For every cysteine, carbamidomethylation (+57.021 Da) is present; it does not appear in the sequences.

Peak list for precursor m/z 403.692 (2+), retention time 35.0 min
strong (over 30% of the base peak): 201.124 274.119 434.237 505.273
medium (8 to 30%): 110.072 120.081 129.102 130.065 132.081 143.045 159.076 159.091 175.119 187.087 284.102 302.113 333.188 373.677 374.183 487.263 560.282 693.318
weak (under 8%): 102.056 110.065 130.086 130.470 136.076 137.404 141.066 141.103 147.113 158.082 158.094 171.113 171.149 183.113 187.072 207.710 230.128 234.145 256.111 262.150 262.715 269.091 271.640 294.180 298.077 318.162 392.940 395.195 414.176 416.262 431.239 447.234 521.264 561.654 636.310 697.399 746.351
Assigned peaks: y1 175.119, y2 262.150, y3 333.188, y4 434.237, y5 505.273, b2 302.113, y1-17 158.094, y5-18 487.263, b2-18 284.102, a2 274.119, int(AS-18) 141.066, int(AS) 159.076, W immonium 159.091
Sequence: DWATASR, probability 98%
Modified residues: none
Cleavages seen: 5 of 6
Measured neutral mass: 805.369 Da
Residues whose order the peaks leave open: D1-W2

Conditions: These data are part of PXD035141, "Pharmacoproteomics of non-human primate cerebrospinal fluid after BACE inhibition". The sample was obtained from Macaca mulatta. CSF (50 µL) digested with LysC and trypsin by FASP, desalted on C18 STAGE tips. 1 µg peptides on EASY-nLC 1000, 50 cm C18 column, 270 min gradient, Q Exactive, top 10 fragmentation, label-free quantification. The sample: material: cerebrospinal fluid. Digest: trypsin. MS/MS on Q Exactive, fragmentation by HCD.